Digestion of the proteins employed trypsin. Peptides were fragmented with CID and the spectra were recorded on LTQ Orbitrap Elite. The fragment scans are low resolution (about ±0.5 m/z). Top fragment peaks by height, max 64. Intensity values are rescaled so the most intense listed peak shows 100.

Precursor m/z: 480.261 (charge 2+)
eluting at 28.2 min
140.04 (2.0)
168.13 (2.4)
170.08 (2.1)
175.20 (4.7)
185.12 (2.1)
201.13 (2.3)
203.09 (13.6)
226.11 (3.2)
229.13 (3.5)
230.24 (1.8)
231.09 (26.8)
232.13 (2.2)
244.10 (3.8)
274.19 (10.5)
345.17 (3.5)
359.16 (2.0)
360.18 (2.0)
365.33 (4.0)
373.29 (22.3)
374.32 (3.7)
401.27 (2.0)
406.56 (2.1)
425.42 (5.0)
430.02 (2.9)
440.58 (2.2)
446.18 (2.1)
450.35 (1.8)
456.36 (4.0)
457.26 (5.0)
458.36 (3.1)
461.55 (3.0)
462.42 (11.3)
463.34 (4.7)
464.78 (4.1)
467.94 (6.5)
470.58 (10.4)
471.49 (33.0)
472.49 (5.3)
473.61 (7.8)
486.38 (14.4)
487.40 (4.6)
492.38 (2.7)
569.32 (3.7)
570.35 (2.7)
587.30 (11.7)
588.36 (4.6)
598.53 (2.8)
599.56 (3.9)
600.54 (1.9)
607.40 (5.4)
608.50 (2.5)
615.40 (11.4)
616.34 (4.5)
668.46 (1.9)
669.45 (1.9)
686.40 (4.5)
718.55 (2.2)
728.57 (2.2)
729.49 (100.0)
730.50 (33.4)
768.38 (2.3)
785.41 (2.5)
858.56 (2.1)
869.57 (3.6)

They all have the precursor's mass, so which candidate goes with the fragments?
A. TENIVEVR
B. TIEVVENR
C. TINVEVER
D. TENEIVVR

The answer is TENEIVVR, option D. In terms of matched b and y ions, the counts are 12 for A, 6 for B, 5 for C and 15 for D.

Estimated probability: 99%
Annotated peaks: {"y1 +R": 175.20, "y2 +V": 274.19, "y3 +V": 373.29, "y4 +I": 486.38, "y5 +E": 615.40, "y6 +N": 729.49, "y7 +E": 858.56, "b2 +TE": 231.09, "b3 +N": 345.17, "b5 +EI": 587.30, "b6 +V": 686.40, "b7 +V": 785.41, "b4-NH3": 457.26, "b5-H2O": 569.32, "b7-NH3": 768.38, "a2": 203.09, "a4": 446.18, "precursor-H2O++": 471.49, "y3 13C": 374.32, "y4 13C": 487.40, "b5 13C": 588.36, "y5 13C": 616.34, "y6 13C": 730.50}